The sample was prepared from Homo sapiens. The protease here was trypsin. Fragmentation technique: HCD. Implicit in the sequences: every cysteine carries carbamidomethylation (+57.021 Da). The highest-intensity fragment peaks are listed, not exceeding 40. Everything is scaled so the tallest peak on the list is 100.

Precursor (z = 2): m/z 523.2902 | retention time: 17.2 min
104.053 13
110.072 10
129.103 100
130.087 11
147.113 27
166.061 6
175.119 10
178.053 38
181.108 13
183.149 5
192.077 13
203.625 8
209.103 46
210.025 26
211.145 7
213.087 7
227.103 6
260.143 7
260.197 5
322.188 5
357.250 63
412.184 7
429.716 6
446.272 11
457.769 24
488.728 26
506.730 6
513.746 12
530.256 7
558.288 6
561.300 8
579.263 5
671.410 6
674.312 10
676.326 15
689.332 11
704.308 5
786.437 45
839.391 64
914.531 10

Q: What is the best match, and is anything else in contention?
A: MKDNTVPLK, 99%

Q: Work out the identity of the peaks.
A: {"129.103": "y1-H2O", "357.250": "y3", "786.437": "y7", "147.113": "y1", "457.769": "y8^2+", "104.053": "M immonium", "130.087": "y1-NH3", "689.332": "b6", "914.531": "y8", "260.143": "b2", "671.410": "y6", "260.197": "y2"}